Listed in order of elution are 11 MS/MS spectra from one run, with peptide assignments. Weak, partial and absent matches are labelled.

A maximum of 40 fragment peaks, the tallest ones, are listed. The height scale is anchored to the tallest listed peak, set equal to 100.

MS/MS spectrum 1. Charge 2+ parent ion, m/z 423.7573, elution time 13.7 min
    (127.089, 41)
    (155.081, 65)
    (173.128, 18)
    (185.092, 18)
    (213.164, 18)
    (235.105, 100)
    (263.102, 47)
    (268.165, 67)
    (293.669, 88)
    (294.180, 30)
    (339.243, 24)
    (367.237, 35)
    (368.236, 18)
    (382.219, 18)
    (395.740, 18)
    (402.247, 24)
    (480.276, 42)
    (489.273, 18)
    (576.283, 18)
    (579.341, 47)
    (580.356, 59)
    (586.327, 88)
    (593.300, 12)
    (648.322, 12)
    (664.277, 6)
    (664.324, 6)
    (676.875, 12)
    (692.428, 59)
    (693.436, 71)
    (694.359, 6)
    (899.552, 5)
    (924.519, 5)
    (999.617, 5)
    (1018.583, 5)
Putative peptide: GPLVVYAK
Probability: 90%
Calculated mass: 845.5011 Da
Neutral mass: 845.500 Da
Peak labels: 268.165 -> b(3)+ | 155.081 -> b(2)+ | 692.428 -> y(6)+ | 579.341 -> y(5)+ | 480.276 -> y(4)+ | 367.237 -> b(4)+

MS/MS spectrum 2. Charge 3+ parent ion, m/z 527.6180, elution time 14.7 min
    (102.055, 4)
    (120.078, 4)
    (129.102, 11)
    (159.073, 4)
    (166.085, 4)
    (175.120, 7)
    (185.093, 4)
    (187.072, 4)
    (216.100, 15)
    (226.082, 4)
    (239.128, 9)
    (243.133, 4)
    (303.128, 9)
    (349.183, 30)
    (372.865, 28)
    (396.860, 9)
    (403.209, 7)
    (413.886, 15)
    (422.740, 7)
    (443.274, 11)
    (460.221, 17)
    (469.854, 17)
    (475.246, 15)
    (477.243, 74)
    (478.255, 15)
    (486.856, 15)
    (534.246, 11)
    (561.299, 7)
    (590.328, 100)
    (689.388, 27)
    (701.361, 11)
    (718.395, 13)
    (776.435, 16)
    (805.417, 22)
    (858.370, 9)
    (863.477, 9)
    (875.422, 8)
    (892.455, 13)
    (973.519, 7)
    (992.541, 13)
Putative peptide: SNKLFVSSQLQSSR
Probability: 99%
Calculated mass: 1579.8318 Da
Neutral mass: 1579.832 Da
Peak labels: 590.328 -> b(5)+ | 477.243 -> y(4)+ | 349.183 -> y(3)+ | 689.388 -> b(6)+ | 805.417 -> y(7)+ | 460.221 -> y(4)-NH3+ | 776.435 -> b(7)+ | 216.100 -> internal SQ | 718.395 -> y(6)+ | 892.455 -> y(8)+ | 701.361 -> y(6)-NH3+ | 239.128 -> y(4)++ | 863.477 -> b(8)+ | 875.422 -> y(8)-NH3+ | 973.519 -> b(9)-H2O+ | 175.120 -> y(1)+ | 403.209 -> y(7)++ | 120.078 -> immonium F

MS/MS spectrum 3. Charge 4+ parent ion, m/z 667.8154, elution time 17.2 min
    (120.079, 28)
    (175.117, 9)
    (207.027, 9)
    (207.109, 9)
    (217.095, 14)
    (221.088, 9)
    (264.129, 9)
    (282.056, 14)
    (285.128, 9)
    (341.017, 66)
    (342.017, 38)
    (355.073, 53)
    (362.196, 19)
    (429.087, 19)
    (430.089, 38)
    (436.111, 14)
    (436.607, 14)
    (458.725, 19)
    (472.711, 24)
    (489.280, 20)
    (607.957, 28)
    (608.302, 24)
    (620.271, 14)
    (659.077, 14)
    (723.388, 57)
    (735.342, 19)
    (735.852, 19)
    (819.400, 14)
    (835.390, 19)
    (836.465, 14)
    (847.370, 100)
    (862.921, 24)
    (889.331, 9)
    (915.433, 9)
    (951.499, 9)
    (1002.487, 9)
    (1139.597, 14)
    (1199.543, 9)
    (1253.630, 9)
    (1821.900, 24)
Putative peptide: FSEFHAQPPSASENSTDLPHNLSR
Probability: 90%
Calculated mass: 2667.2314 Da
Neutral mass: 2667.232 Da
Peak labels: 847.370 -> b(7)+ | 723.388 -> y(6)+ | 120.079 -> immonium F | 607.957 -> y(17)+++ | 472.711 -> b(8)++ | 862.921 -> y(16)++ | 1821.900 -> y(17)+ | 489.280 -> y(4)+ | 362.196 -> y(6)++ | 735.342 -> y(13)++ | 217.095 -> b(2)-H2O+ | 836.465 -> y(7)+ | 1139.597 -> y(10)+ | 175.117 -> y(1)+ | 207.109 -> a(2)+ | 951.499 -> y(8)+ | 1002.487 -> y(19)-NH3++ | 1199.543 -> b(11)+ | 1253.630 -> y(11)+

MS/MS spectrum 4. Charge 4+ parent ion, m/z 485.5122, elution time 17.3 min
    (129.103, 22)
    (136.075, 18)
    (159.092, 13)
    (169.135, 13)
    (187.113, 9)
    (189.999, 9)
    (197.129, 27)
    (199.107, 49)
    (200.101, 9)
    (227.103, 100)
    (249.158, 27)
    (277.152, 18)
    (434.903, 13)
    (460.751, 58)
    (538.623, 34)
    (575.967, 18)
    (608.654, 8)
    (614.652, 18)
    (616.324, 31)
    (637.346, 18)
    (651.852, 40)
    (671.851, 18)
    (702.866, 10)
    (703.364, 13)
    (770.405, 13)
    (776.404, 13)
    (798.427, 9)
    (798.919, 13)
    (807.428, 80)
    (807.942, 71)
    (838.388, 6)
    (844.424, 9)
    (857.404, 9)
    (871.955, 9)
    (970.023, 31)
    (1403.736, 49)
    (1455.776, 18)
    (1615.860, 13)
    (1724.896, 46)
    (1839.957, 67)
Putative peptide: VPEPLTAEERKEWLNK
Probability: 90%
Calculated mass: 1938.0211 Da
Neutral mass: 1938.020 Da
Peak labels: 227.103 -> internal PE | 807.428 -> y(13)++ | 1839.957 -> y(15)+ | 199.107 -> internal PE-CO | 1403.736 -> y(11)+ | 1724.896 -> y(14)-H2O+ | 651.852 -> y(10)++ | 538.623 -> y(13)+++ | 616.324 -> y(9)++ | 197.129 -> b(2)+ | 129.103 -> y(1)-H2O+ | 637.346 -> b(6)+ | 159.092 -> immonium W | 169.135 -> a(2)+ | 434.903 -> y(10)+++ | 798.919 -> y(13)-NH3++ | 798.427 -> y(13)-H2O++ | 871.955 -> y(14)++

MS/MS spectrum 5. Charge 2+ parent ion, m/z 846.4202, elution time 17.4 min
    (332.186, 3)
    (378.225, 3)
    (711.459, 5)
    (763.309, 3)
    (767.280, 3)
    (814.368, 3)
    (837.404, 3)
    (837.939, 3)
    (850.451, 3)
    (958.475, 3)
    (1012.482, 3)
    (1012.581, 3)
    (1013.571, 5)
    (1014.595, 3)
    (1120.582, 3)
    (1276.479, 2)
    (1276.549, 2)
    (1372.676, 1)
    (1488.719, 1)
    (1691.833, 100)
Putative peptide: YRHDMLAATMLGQGK
Probability: 90%
Calculated mass: 1690.8283 Da
Neutral mass: 1690.826 Da
Peak labels: 1691.833 -> precursor+ | 837.404 -> precursor-H2O++ | 958.475 -> b(8)+ | 1120.582 -> y(11)+ | 1488.719 -> b(13)+ | 1372.676 -> y(13)+

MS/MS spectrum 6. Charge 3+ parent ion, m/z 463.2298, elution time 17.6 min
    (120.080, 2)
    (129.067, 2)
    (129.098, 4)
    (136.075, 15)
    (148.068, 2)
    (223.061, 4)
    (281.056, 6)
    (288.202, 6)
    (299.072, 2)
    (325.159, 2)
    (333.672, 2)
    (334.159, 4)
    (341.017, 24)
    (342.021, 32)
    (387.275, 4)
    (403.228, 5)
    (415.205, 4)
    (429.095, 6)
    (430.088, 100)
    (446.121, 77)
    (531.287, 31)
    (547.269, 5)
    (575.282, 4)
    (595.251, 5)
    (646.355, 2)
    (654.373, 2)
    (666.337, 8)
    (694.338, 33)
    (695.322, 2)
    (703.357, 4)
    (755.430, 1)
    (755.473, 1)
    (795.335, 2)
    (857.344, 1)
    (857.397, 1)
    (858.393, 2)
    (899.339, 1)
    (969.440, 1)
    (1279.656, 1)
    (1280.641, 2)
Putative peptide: FRENFYGADLR
Probability: 99%
Calculated mass: 1386.6680 Da
Neutral mass: 1386.668 Da
Peak labels: 694.338 -> b(5)+ | 531.287 -> y(5)+ | 136.075 -> immonium Y | 666.337 -> a(5)+ | 288.202 -> y(2)+ | 403.228 -> y(3)+ | 547.269 -> b(4)+ | 415.205 -> b(3)-H2O+ | 120.080 -> immonium F | 857.397 -> b(6)+

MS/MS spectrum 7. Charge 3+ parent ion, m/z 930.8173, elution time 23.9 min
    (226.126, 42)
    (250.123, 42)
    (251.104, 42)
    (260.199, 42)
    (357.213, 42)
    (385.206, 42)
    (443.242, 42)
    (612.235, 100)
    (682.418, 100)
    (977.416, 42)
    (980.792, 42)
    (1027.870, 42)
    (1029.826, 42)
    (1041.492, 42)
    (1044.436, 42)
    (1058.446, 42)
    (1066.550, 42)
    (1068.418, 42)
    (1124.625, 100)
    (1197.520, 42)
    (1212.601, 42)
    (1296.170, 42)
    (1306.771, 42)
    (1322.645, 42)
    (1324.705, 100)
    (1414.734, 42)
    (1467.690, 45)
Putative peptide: KGQAKPVPQSDGIC(cam)AELDVDPVPELK
Probability: 60%
Other contenders: none of these (prob. 40%)
Neutral mass: 2789.430 Da
Peak labels: 682.418 -> y(6)+ | 1124.625 -> y(10)+ | 1324.705 -> y(12)+ | 1467.690 -> y(13)-NH3+ | 260.199 -> y(2)+ | 1041.492 -> y(19)++

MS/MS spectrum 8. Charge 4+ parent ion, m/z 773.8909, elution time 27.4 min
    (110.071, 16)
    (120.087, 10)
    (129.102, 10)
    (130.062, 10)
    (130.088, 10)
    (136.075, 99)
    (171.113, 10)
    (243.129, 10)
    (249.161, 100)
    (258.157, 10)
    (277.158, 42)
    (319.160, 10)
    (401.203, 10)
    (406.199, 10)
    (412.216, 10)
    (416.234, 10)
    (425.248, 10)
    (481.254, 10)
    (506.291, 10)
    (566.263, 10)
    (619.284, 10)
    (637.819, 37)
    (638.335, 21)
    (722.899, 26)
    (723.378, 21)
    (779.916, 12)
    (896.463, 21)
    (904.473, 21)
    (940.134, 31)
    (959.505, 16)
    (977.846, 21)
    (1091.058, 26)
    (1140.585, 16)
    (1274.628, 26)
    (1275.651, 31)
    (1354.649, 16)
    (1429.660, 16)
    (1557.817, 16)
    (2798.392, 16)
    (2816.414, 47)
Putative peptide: YLESSPHVSWVSYLGLPSHESYELGKK
Probability: 60%
Other contenders: none of these (prob. 40%)
Neutral mass: 3091.534 Da
Peak labels: 249.161 -> a(2)+ | 136.075 -> immonium Y | 2816.414 -> y(25)+ | 277.158 -> b(2)+ | 637.819 -> y(11)++ | 940.134 -> b(25)+++ | 1274.628 -> y(11)+ | 896.463 -> y(24)+++ | 904.473 -> y(16)++ | 110.071 -> immonium H | 1354.649 -> b(12)-H2O+ | 1557.817 -> y(14)+ | 2798.392 -> y(25)-H2O+ | 130.088 -> y(1)-NH3+ | 171.113 -> internal LG | 406.199 -> b(3)+

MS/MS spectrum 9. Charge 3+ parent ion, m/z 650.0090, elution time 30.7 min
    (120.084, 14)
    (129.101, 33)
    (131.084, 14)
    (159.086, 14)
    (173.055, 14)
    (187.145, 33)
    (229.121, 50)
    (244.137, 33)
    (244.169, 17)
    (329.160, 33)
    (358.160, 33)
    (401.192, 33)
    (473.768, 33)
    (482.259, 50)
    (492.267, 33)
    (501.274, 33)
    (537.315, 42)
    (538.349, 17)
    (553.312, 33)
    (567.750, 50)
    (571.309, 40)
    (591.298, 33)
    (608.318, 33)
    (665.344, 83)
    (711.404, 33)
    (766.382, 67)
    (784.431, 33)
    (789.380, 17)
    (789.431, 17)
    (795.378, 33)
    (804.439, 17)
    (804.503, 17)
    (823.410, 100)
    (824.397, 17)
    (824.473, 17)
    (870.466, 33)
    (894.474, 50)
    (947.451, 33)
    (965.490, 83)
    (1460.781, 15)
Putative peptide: EIASVALGELAAGTGSQFAR
Probability: 90%
Calculated mass: 1947.0062 Da
Neutral mass: 1947.005 Da
Peak labels: 823.410 -> y(8)+ | 665.344 -> y(6)+ | 965.490 -> y(10)+ | 766.382 -> y(7)+ | 482.259 -> b(5)-H2O+ | 571.309 -> b(6)+ | 591.298 -> y(5)-NH3+ | 608.318 -> y(5)+ | 870.466 -> b(9)+ | 947.451 -> y(10)-H2O+ | 120.084 -> immonium F

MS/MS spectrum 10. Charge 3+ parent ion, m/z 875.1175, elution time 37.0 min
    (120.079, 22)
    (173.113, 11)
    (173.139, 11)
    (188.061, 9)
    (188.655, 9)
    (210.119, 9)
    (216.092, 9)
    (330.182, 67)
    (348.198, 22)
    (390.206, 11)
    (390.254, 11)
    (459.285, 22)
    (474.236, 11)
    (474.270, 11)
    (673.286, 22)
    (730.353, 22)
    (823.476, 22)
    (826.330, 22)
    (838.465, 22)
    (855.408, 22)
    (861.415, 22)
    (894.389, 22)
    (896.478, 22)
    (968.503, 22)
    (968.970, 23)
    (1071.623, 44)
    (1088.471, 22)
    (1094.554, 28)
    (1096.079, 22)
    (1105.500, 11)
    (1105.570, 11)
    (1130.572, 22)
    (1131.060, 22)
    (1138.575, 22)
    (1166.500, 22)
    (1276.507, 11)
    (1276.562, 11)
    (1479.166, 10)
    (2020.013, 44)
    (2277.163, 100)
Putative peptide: FSISGINDNNVDYLADAINKVVNK
Probability: 60%
Other contenders: none of these (prob. 40%)
Neutral mass: 2622.331 Da
Peak labels: 330.182 -> b(3)-H2O+ | 1071.623 -> y(10)+ | 120.079 -> immonium F | 348.198 -> b(3)+ | 459.285 -> y(4)+ | 838.465 -> y(15)++ | 1138.575 -> y(21)++ | 474.236 -> b(5)-H2O+ | 1276.562 -> b(12)+

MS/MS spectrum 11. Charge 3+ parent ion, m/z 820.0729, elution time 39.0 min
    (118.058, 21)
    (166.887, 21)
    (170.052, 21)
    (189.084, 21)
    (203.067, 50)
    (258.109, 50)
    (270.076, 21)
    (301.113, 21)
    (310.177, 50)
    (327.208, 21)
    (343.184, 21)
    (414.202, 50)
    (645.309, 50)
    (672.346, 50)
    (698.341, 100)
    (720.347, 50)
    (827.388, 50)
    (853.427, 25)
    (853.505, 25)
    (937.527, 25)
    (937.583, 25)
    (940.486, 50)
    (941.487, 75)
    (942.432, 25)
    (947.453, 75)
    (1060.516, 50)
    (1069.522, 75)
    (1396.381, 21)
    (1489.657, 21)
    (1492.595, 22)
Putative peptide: IDQVAYEAGILESELEPFGSYK
Probability: 90%
Calculated mass: 2457.1951 Da
Neutral mass: 2457.197 Da
Peak labels: 698.341 -> y(6)+ | 947.453 -> b(9)+ | 1069.522 -> y(9)+ | 258.109 -> internal EAG | 310.177 -> y(2)+ | 414.202 -> y(7)++ | 672.346 -> b(6)-H2O+ | 827.388 -> y(7)+ | 940.486 -> y(8)+ | 1060.516 -> b(10)+

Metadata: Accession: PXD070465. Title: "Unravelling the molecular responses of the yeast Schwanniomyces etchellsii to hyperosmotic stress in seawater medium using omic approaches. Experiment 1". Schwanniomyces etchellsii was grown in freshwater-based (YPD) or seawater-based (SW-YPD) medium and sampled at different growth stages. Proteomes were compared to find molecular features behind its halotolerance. Sample details: organism: Schwanniomyces etchellsii; strain: CECT 11406; material: yeast cells. Protein digestion was performed with trypsin. The spectra were recorded on TripleTOF 6600+.